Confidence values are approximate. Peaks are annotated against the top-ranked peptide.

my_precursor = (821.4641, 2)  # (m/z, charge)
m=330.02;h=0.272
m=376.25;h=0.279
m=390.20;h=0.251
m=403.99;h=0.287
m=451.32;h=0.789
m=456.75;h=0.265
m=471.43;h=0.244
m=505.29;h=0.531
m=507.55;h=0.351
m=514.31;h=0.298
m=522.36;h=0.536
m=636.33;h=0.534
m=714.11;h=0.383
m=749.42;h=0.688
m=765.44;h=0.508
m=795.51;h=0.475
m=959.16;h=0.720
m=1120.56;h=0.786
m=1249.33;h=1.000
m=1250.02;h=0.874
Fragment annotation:
376.25  b1+
451.32  y1+
505.29  b2+
522.36  y2+
636.33  b3+
749.42  b4+
765.44  y4+
1120.56  b7+
Candidate: [TMTpro]-AEMLQNEAK[TMTpro]
Estimated confidence: 90%
Close rivals: none close
Calculated mass: 1640.9053 Da | Source protein: Laminin subunit beta-1 (LAMB1, P07942) | Organism: Homo sapiens | Precursor neutral mass: 1640.914 Da

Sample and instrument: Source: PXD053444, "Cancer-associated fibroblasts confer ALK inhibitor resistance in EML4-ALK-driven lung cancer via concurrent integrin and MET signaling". The specimen is from Homo sapiens. Sample details: run type: fraction series; extract: whole proteome (no phospho-enrichment); tmt channels: vehicle (DMSO) or ALK inhibitor (AL1), monoculture or coculture with fibroblasts, 4 replicates each; fraction: 12. Proteins were cut into peptides with trypsin. The mass spectrometer used for acquisition was Q Exactive.